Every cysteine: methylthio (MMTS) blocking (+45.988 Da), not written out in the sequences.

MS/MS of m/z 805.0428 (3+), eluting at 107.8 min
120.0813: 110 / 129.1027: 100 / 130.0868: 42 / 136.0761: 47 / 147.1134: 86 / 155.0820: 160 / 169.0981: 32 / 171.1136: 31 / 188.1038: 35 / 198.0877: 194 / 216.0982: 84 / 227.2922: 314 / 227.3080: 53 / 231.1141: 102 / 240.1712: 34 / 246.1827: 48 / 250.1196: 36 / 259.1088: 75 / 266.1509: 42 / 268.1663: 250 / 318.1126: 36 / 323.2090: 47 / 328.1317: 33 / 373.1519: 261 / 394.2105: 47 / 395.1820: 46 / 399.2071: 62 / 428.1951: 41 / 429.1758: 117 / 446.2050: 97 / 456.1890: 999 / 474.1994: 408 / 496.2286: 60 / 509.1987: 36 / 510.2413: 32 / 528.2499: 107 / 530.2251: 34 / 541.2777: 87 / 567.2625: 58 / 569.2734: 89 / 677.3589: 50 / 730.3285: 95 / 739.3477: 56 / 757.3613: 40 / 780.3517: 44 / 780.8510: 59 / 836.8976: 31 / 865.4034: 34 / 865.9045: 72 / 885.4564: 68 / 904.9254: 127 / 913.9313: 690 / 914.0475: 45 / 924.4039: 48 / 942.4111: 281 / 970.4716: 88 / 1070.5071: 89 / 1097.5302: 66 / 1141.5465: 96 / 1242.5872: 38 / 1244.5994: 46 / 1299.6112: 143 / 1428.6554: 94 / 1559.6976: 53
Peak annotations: 147.11 (y1 +K), 246.18 (y2 +V), 395.18 (y3 +C), 496.23 (y4 +T), 567.26 (y5 +A), 730.33 (y6 +Y), 942.41 (y8 +PD), 1070.51 (y9 +K), 1141.55 (y10 +A), 1242.59 (y11 +T), 1299.61 (y12 +G), 1428.66 (y13 +E), 1559.70 (y14 +M), 780.35 (y14++), 836.90 (y15++ +L), 865.40 (y16++ +G), 913.93 (y17++ +P), 970.47 (y18++ +I), 259.11 (b2 +(-17.03)-QF), 373.15 (b3 +N), 474.20 (b4 +T), 129.10 (y1-H2O), 130.09 (y1-NH3), 924.40 (y8-H2O), 904.93 (y17-H2O++), 456.19 (b4-H2O), 569.27 (b5-H2O), 231.11 (a2), 446.21 (a4), 155.08 (int PG), 171.11 (int GL), 188.10 (int NT-CO), 198.09 (int NT-H2O), 216.10 (int NT), 268.17 (int IPG), 318.11 (int MEG), 399.21 (int PGLM), 528.25 (int PGLME), 120.08 (immonium F), 136.08 (immonium Y), 780.85 (y14++ iso1)
Sequence: (-17.03)-QFNTIPGLMEGTAKPDYATCVK (99%)
Calculated mass: 2412.1164 Da
Precursor mass error: -4.1 ppm
Explained intensity: 80%
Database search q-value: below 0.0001
Residues the ladder does not order: Q1-F2, P15-D16

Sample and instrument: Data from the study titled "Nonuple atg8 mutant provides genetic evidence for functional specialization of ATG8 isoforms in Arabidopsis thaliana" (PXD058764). Biological source: Arabidopsis thaliana. Experimental condition: strain: Col-0; material: seedlings, 7-day-old; extract: streptavidin pull-down of biotinylated proteins, on-bead trypsin digest. Proteolysis was carried out with trypsin. MS instrument: Orbitrap Exploris 480 | fragmentation: HCD.